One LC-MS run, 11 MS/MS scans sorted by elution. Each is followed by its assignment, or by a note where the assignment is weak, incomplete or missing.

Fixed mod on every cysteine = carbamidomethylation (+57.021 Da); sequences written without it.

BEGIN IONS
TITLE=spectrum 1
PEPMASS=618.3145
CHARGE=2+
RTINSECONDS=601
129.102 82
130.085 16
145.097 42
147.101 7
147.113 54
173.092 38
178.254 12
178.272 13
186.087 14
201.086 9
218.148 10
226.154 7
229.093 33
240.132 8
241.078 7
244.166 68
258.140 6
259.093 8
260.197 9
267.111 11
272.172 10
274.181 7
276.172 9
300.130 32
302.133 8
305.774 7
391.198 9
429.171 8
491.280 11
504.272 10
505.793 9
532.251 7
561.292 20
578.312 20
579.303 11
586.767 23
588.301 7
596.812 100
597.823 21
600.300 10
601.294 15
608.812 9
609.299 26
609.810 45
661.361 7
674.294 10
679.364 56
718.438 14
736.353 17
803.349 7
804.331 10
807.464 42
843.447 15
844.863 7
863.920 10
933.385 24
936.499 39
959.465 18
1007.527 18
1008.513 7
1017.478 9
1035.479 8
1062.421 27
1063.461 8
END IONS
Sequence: [Carbamyl]-ANAEKTSGSSIK
Confidence in the match: 0.90
Calculated monoisotopic mass: 1234.6153 Da
Bonds covered: 9 of 11
Source protein: ATP synthase F(1) complex subunit epsilon, mitochondrial (Atp5f1e, P56382)
Organism: Mus musculus
Order taken from the database: G8-S10
Annotation: 129.102: y1-H2O, 679.364: y7, 147.113: y1, 807.464: y8, 936.499: y9, 229.093: b2, 300.130: b3, 578.312: y6, 561.292: y11++, 1007.527: y10, 130.085: y1-NH3, 491.280: y5, 504.272: y10++, 260.197: y2, 429.171: b4

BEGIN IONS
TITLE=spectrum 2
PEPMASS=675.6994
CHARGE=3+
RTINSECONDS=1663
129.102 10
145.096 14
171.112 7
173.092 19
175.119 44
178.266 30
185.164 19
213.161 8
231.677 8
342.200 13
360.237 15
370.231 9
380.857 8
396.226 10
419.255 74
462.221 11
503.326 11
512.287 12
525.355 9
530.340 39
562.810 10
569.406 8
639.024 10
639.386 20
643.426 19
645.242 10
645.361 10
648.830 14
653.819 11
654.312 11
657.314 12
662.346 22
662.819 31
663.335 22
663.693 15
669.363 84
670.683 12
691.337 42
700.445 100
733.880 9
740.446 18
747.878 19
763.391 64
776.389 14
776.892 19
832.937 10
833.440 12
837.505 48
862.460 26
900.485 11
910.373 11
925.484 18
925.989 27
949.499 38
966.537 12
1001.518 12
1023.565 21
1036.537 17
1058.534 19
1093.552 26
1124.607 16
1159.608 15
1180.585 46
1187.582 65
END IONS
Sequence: RALALGGTCTGEHGIGLGKR via the M+1 peak
Confidence in the match: 0.99
Calculated monoisotopic mass: 2023.0745 Da
Bonds covered: 13 of 19
Source protein: Probable D-lactate dehydrogenase, mitochondrial (Ldhd, Q7TNG8)
Organism: Mus musculus
Order taken from the database: R1-L5, G18-K19
Annotation: 700.445: y7, 669.363: prec-H2O+++, 419.255: y8++, 1187.582: b12, 837.505: y8, 175.119: y1, 691.337: b14++, 530.340: y5, 662.819: b13++, 925.989: y19-NH3++, 1023.565: y10, 639.386: b7, 643.426: y6, 776.892: b16++ M+1, 1058.534: b11, 747.878: b15++, 740.446: b8, 925.484: b19++, 1124.607: y11, 360.237: y3, 776.389: b16++, 1001.518: b10, 512.287: y10++, 833.440: y17-H2O++, 966.537: y9, 900.485: b9, 654.312: b13-NH3++, 653.819: b13-H2O++, 562.810: y11++, 832.937: b17++, 525.355: b5, 171.112: LG internal

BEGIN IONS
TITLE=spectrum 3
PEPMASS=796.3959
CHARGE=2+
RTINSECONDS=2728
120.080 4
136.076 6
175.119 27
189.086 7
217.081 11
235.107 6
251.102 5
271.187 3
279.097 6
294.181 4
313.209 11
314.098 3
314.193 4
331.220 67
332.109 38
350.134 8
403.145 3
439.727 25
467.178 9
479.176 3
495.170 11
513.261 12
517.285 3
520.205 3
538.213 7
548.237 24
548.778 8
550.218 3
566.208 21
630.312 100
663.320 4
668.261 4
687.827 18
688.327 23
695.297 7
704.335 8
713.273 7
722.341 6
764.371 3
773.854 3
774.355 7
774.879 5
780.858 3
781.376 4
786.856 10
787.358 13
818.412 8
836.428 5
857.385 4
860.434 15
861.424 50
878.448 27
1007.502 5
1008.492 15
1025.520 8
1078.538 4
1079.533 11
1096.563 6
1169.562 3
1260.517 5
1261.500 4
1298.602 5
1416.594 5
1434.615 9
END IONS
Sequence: none found

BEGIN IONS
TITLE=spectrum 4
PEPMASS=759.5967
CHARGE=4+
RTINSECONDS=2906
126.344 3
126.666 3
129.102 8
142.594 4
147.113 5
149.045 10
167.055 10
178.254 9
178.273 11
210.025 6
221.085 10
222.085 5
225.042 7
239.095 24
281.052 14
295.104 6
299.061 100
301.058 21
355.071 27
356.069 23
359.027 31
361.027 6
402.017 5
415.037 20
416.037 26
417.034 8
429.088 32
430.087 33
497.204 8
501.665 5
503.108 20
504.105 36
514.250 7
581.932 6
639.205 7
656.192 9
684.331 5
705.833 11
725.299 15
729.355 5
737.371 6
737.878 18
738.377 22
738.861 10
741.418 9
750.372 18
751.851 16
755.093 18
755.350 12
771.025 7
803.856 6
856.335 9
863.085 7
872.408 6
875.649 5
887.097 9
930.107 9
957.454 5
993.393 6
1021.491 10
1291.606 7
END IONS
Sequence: CSEAFVREPSKHSVGELQHMMAECSK via the M+1 peak
Confidence in the match: 0.90
Calculated monoisotopic mass: 3033.3565 Da
Bonds covered: 8 of 25
Source protein: Carnitine O-palmitoyltransferase 2, mitochondrial (Cpt2, P52825)
Organism: Mus musculus
Order taken from the database: C1-A4, F5-K11, S13-L17, M21-S25
Annotation: 755.093: prec-NH3++++, 725.299: y6, 755.350: prec-NH3++++ M+1, 705.833: b12-H2O++, 1021.491: b18++, 856.335: y7, 497.204: y8++, 129.102: y1-H2O, 1291.606: b11, 863.085: y22+++, 803.856: y14++, 581.932: y15+++, 993.393: y8, 957.454: b17++, 147.113: y1

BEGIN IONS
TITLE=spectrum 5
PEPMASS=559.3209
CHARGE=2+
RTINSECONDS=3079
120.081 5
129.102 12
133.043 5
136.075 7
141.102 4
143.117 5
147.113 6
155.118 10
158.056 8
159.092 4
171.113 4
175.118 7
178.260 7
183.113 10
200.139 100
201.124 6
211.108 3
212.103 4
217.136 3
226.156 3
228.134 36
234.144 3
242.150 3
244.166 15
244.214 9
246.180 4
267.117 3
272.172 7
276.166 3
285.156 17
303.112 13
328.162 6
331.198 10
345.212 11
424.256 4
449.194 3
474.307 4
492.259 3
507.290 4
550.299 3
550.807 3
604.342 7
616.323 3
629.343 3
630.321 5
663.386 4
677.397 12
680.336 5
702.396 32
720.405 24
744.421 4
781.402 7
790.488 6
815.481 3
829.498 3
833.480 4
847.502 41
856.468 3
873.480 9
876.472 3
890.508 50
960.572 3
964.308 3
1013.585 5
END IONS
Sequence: NIGLGFK[Carbamyl]TPK
Confidence in the match: 0.90
Calculated monoisotopic mass: 1116.6291 Da
Bonds covered: 7 of 9
Order taken from the database: N1-I2, F6-K7
Annotation: 200.139: a2, 890.508: y8, 228.134: b2, 702.396: y6-H2O, 720.405: y6, 285.156: b3, 244.166: y2, 129.102: y1-H2O, 345.212: y3, 873.480: y8-NH3, 147.113: y1, 120.081: F immonium, 143.117: IG-CO internal, 171.113: IG internal, 833.480: y7, 663.386: y5, 815.481: y7-H2O, 211.108: b2-NH3, 856.468: b8-H2O, 550.807: prec-NH3++, 226.156: y2-H2O

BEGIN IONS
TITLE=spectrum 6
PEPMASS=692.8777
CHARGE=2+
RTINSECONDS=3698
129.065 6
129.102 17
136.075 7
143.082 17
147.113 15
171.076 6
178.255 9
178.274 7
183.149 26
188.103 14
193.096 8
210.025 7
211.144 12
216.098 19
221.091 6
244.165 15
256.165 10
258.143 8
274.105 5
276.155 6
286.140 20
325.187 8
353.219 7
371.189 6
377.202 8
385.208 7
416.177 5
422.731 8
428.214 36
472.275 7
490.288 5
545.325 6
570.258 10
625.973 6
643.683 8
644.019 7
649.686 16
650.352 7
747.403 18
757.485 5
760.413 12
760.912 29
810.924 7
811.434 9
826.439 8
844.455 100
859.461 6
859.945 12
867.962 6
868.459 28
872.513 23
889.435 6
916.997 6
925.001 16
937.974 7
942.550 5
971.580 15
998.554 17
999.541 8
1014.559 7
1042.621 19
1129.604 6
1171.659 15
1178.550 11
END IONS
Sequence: [Carbamyl]-VLDGIPPPYDKK
Confidence in the match: 0.90
Calculated monoisotopic mass: 1383.7398 Da
Bonds covered: 8 of 11
Order taken from the database: P8-K11
Annotation: 844.455: y7, 428.214: b4, 286.140: LDG internal, 747.403: y6, 143.082: b1, 129.102: y1-H2O, 147.113: y1, 256.165: b2, 570.258: PPPYD internal, 422.731: y7++, 826.439: y7-H2O, 1014.559: y9, 136.075: Y immonium, 650.352: y5, 371.189: b3

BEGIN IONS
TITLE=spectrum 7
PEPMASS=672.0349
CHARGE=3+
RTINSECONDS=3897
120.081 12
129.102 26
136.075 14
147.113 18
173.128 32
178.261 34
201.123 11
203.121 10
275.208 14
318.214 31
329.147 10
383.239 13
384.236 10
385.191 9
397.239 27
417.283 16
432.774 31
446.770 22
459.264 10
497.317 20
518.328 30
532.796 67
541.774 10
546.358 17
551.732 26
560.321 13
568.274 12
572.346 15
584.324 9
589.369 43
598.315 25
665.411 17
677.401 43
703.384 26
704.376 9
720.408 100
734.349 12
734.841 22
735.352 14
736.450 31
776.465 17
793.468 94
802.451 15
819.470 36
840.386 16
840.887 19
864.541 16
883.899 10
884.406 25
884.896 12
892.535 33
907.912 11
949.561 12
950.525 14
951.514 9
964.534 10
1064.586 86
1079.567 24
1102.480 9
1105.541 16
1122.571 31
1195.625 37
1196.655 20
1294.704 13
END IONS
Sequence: LNRLPAAGVGDMVMATVK[Carbamyl]K
Confidence in the match: 0.90
Calculated monoisotopic mass: 2013.0863 Da
Bonds covered: 15 of 18
Source protein: Large ribosomal subunit protein uL14 (Rpl23, P62830)
Organism: Mus musculus
Order taken from the database: L1-R3, P5-A6
Annotation: 720.408: y6, 793.468: b8, 1064.586: b11, 532.796: b11++, 589.369: y5, 1195.625: b12, 819.470: y7, 892.535: b9, 173.128: TV-CO internal, 736.450: b7, 318.214: y2, 1122.571: y10, 518.328: y4, 397.239: b8++, 703.384: y6-NH3, 129.102: y1-H2O, 598.315: b12++, 446.770: b9++, 497.317: b4, 147.113: y1, 665.411: b6, 864.541: a9, 417.283: y3, 1105.541: y10-NH3, 572.346: y5-NH3, 802.451: y7-NH3, 950.525: y8, 1294.704: b13, 949.561: b10, 201.123: TV internal, 329.147: GVGD internal, 384.236: b3, 704.376: b14-H2O++

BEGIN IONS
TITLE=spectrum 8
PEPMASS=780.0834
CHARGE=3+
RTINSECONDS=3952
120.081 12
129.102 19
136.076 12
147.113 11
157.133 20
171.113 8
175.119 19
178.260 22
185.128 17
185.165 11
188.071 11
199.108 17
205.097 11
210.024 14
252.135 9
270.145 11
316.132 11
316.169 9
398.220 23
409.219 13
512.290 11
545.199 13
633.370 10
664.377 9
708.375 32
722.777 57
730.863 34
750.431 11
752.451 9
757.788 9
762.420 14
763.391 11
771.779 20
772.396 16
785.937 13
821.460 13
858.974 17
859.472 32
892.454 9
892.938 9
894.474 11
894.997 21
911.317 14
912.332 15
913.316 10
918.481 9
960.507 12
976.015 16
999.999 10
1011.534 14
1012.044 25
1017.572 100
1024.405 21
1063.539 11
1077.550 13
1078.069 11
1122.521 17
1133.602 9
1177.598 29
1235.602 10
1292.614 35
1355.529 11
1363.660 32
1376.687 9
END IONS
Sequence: ALMAYAFALAGNQNKRDEILK via the M+1 peak
Confidence in the match: 0.75
Could also be: ALMAYAFALAGNQDKRNEILK via the M+1 peak (confidence 0.10)
Annotation for the leading candidate: 859.472: y15++ M+1, 1012.044: y18++ M+1, 157.133: a2, 129.102: y1-H2O, 858.974: y15++, 185.128: b2, 976.015: y17++, 1011.534: y18++, 136.076: Y immonium, 120.081: F immonium, 147.113: y1, 1133.602: y20++, 316.169: b3

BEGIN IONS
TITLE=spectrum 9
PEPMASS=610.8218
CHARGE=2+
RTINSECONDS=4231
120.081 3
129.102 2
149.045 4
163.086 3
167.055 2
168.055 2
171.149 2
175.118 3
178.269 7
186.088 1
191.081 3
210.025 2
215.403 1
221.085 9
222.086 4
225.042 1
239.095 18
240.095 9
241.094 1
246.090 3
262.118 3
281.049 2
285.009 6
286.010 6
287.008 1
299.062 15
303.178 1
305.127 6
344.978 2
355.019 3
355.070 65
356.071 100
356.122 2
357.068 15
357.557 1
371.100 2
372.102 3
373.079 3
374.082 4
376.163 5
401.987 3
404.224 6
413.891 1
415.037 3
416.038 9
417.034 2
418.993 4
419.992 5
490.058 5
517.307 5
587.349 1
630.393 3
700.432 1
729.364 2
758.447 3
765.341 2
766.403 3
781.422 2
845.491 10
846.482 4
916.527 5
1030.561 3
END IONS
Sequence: [Carbamyl]-FNASQLITQR
Confidence in the match: 0.40
Annotation: 845.491: y7, 404.224: y3, 305.127: b2, 376.163: b3, 517.307: y4, 916.527: y8, 758.447: y6, 163.086: a1, 191.081: b1, 630.393: y5, 1030.561: y9, 120.081: F immonium, 175.118: y1, 303.178: y2

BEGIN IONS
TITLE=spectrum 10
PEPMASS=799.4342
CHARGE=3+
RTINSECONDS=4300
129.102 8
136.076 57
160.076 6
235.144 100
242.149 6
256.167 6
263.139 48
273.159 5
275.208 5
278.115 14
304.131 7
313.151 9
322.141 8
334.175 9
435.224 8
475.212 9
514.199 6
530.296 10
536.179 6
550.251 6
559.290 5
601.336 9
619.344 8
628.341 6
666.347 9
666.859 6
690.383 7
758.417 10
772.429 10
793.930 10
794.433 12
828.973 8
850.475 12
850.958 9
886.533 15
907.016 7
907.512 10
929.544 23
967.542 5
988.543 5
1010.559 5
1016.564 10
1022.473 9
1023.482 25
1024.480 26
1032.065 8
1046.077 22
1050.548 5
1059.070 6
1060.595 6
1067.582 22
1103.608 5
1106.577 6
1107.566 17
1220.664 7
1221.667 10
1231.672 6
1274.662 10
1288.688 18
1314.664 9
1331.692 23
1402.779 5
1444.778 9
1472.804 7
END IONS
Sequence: YVASYLLAALGGNSSPSAK[Carbamyl]DIKK
Confidence in the match: 0.75
Could also be: YVASYLLAALGGNSSPSAKDIK[Carbamyl]K (confidence 0.10)
Annotation for the leading candidate: 235.144: a2, 136.076: Y immonium, 263.139: b2, 1331.692: y13, 929.544: y8, 1067.582: y21++, 850.475: y17++, 794.433: y16++ M+1, 1016.564: y9, 793.930: y16++, 907.512: y18++ M+1, 758.417: y15++, 1274.662: y12, 1314.664: y13-NH3, 334.175: b3, 666.347: y13++, 1444.778: y14, 435.224: ASYL internal, 1032.065: y20++, 322.141: ASY internal, 129.102: y1-H2O, 304.131: ASY-H2O internal, 907.016: y18++, 256.167: LAA internal, 1059.070: y21-NH3++, 242.149: ALG internal, 1103.608: y10, 988.543: y19++, 275.208: y2

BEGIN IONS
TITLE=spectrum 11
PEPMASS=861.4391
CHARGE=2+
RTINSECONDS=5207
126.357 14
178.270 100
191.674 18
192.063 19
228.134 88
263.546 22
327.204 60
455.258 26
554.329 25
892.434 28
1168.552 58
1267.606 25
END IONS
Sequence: [Carbamyl]-AIVQVFEGTSGIDSQK
Confidence in the match: 0.40
Annotation: 228.134: b2, 327.204: b3, 1168.552: y11, 892.434: y9, 455.258: b4, 554.329: b5, 1267.606: y12

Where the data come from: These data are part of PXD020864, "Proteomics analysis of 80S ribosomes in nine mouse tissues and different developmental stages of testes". Organism: Mus musculus. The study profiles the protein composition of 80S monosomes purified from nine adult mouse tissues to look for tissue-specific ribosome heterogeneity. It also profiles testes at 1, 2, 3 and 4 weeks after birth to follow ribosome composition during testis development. The sample: material: kidney; time: adult; extract: 80S ribosome (monosome) proteins. Protein digestion was performed with trypsin. Spectra were acquired by HCD fragmentation; the instrument was Orbitrap Fusion Lumos.